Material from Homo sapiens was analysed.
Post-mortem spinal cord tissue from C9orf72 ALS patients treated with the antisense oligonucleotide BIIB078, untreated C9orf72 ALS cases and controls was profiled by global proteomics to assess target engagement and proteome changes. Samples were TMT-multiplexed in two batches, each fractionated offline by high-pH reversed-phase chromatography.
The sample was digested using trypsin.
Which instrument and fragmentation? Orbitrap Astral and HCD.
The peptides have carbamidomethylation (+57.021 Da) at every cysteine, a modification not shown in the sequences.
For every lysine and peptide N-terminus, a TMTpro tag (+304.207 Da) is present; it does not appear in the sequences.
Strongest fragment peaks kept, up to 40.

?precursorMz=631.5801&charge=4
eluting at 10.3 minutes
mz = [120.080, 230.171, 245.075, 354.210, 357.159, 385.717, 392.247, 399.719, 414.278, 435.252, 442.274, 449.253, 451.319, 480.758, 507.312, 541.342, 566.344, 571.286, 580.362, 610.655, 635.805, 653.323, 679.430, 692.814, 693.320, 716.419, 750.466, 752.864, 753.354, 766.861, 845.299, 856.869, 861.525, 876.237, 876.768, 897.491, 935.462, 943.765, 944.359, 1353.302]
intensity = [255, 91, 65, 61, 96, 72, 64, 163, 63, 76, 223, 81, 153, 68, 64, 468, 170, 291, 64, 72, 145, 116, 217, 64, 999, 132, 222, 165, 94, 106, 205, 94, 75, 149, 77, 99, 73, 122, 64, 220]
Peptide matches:
1. HVPCVEDEDFIQALDK - secure, 99%
Calculated mass: 2522.2972 Da | Precursor error: -2.3 ppm | Explained intensity: 63% | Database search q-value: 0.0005 | Source protein: Regulator of nonsense transcripts 2 (UPF2, Q9HAU5) | Position in protein: 1104-1119 | Organism: Homo sapiens | Observed mass: 2522.291 Da
Explained peaks:
120.080: imm(F)
245.075: int(ED)
357.159: int(VPC)
399.719: b4^2
414.278: a1
442.274: b1
449.253: b5^2
451.319: y1
541.342: b2
566.344: y2
571.286: b7^2
635.805: b8^2
679.430: y3
693.320: b9^2
750.466: y4
766.861: b10^2
897.491: b5